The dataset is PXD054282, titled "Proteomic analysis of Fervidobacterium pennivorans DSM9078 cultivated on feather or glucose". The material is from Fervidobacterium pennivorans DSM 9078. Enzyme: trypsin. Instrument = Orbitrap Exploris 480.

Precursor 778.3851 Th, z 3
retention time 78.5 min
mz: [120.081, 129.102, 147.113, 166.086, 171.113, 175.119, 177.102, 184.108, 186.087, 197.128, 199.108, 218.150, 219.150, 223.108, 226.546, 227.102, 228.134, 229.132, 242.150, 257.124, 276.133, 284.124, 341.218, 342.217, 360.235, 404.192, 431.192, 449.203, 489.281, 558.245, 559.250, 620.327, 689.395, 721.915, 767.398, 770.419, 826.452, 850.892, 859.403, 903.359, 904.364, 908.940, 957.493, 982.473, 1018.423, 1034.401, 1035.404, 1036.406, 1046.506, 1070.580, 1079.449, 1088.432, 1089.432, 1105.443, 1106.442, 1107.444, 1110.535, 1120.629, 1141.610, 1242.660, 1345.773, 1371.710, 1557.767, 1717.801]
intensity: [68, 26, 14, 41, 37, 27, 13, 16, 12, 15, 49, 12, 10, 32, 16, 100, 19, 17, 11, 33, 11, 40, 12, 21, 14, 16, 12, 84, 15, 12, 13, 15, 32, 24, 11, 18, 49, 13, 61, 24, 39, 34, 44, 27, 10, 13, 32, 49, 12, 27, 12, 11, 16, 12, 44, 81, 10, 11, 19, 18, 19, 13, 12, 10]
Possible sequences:
#1 IGAGAFVC[+57.0215]GEETALMHSIEGKR, probability 99%
Modifications: carbamidomethylation on C8; Elemental formula: C99H161N29O32S2; Calculated mass: 2332.1304 Da; Explained intensity: 37%; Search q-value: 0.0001; From protein: NADH:ubiquinone oxidoreductase, NADH-binding (51 kD) subunit (Ferpe_1118, H9UCH6); Order taken from the database: G4-A5, G9-E10, S17-I18, G20-K21
Annotation: [(175.119, "y_1"), (360.235, "y_3"), (489.281, "y_4"), (689.395, "y_6"), (826.452, "y_7"), (957.493, "y_8"), (1070.580, "y_9"), (1141.610, "y_10"), (1242.660, "y_11"), (1371.710, "y_12"), (1557.767, "y_14"), (1717.801, "y_15"), (859.403, "y_15++"), (908.940, "y_16++"), (982.473, "y_17++"), (1046.506, "y_19++"), (1110.535, "y_21++"), (171.113, "b_2"), (242.150, "b_3"), (850.892, "y_15-NH3++"), (186.087, "internal GAG"), (257.124, "internal GAGA"), (276.133, "internal GAF"), (120.081, "immonium F")]